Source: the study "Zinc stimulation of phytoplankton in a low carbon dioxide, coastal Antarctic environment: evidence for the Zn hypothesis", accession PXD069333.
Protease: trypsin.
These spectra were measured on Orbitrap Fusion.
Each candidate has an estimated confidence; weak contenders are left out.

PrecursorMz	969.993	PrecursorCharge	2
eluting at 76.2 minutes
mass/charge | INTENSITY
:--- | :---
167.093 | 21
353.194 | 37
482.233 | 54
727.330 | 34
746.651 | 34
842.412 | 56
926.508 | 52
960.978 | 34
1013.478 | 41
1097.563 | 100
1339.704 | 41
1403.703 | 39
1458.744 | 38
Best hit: SVGHTFNVGNPNNNIQVK
Estimated probability: 60%
Assigned peaks: b5 (482.233) | b8 (842.412) | y8 (926.508) | parent-H2O^2 (960.978) | b10 (1013.478) | y10 (1097.563)